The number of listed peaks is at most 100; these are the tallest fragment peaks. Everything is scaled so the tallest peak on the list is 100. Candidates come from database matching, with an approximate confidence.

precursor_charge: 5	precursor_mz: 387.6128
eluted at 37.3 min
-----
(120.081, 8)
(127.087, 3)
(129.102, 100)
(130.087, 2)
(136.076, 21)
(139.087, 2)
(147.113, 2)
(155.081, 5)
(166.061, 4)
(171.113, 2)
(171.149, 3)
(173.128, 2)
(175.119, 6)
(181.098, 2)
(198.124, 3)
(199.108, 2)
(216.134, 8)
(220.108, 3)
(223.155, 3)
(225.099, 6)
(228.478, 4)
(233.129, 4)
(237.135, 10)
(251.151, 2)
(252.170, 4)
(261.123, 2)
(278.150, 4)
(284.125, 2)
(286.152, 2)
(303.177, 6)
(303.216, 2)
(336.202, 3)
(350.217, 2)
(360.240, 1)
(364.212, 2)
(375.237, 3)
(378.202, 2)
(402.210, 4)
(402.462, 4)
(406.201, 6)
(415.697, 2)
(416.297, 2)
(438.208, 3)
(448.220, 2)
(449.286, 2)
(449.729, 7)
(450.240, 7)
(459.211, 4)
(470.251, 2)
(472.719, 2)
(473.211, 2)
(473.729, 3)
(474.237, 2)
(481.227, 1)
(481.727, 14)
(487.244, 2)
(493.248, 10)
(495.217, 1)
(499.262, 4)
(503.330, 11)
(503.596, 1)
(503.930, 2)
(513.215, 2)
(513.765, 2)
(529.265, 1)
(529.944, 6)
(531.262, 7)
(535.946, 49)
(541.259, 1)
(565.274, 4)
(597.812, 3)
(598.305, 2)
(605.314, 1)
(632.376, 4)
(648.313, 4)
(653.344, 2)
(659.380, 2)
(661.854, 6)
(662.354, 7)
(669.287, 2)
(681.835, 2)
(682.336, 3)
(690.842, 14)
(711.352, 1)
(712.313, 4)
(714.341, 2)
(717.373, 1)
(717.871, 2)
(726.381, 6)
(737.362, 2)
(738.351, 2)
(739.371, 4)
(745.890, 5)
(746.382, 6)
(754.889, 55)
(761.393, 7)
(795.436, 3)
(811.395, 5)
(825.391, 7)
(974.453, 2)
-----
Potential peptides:
1) LSKPGELREEYESLRK (prob. 99%)
Mods: none; Error: +0.4 ppm; Intensity explained: 51%; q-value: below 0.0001; Source protein: E3 ubiquitin-protein ligase RNF169 (RNF169, Q8NCN4)
Interpreted peaks:
129.10  y1-H2O
130.09  y1-NH3
136.08  Y immonium
147.11  y1
173.13  a2
252.17  y4^2
284.13  internal PGE
303.22  y2
416.30  y3
503.33  y4
503.60  y12^3
503.93  y12^3 iso1
535.95  y13^3
605.31  y9^2
632.38  y5
653.34  y10-NH3^2
661.85  y10^2
662.35  y10^2 iso1
717.37  y11-H2O^2
717.87  y11-NH3^2
726.38  y11^2
745.89  y12-H2O^2
746.38  y12-NH3^2
754.89  y12^2
795.44  y6
Another precursor seems to contribute: VVHIM(ox)DFQR, 3+, precursor 387.53. Ions: y1 175.12, y2 303.18, b3 336.20, b4 449.29, y4 565.27, b6 711.35, y5 712.31, y6 825.39

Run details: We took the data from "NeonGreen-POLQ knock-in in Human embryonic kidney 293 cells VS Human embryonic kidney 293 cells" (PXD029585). The specimen is from Homo sapiens. Experimental condition: strain: HEK-293T; material: nuclear extract; extract: mNeonGreen-Trap immunoprecipitation. Protease: trypsin. Data were collected with HCD fragmentation on Orbitrap Exploris 480.